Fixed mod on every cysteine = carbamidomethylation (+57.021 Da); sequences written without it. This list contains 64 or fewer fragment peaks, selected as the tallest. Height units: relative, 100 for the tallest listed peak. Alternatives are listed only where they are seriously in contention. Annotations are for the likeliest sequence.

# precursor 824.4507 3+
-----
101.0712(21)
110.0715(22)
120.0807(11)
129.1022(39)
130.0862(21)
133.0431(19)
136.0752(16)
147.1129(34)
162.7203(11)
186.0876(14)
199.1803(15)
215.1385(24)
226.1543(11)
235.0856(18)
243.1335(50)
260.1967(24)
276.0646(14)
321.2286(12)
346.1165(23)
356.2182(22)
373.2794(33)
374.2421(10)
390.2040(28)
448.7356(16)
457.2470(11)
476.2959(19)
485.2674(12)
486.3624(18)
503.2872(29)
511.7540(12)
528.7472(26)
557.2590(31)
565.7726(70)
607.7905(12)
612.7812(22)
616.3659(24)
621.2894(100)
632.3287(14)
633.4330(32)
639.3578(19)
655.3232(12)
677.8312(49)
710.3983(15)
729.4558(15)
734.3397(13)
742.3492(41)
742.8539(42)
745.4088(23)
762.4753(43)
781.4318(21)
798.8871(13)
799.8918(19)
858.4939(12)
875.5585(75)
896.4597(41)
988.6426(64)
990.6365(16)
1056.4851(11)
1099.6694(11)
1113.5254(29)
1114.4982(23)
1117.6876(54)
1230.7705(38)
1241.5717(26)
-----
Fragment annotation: {"101.0712": "Q immonium", "110.0715": "H immonium", "120.0807": "F immonium", "129.1022": "y1-H2O+", "130.0862": "y1-NH3+", "133.0431": "C(cam) immonium", "136.0752": "Y immonium", "147.1129": "y1+", "186.0876": "int GQ", "215.1385": "int LE-CO", "226.1543": "b2+", "243.1335": "int LE", "260.1967": "y2+", "276.0646": "int DC", "321.2286": "b3-H2O+", "346.1165": "int CGQ", "356.2182": "int LEI", "373.2794": "y3+", "374.2421": "int FLL", "390.2040": "int LEF", "448.7356": "b8++", "476.2959": "b4+", "486.3624": "y4+", "503.2872": "int ILEF", "528.7472": "b9++", "557.2590": "b10++", "612.7812": "b11-NH3++", "621.2894": "b11++", "633.4330": "y5+", "639.3578": "b5+", "677.8312": "b12++", "710.3983": "b6+", "742.3492": "b13++", "742.8539": "b13++ isotope", "762.4753": "y6+", "781.4318": "b7+", "798.8871": "b14++", "875.5585": "y7+", "896.4597": "b8+", "988.6426": "y8+", "1056.4851": "b9+", "1099.6694": "y9-H2O+", "1113.5254": "b10+", "1117.6876": "y9+", "1230.7705": "y10+", "1241.5717": "b11+"}
Call: KPLHYAADCGQLEILEFLLLK - high, 99%
Molecular formula: C115H183N27O31S
Calculated mass: 2470.3294 Da
Mass error: +0.4 ppm
Matched intensity: 80%
Cleavages seen: 18 of 20
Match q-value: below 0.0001
Organism: Homo sapiens
Residues the ladder does not order: K1-P2, L3-H4

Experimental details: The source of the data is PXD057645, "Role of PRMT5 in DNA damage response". The origin of the sample is Homo sapiens. Recorded for this sample: treatment: untreated. Digested with trypsin. MS2 spectra: HCD, acquired on Orbitrap Exploris 240.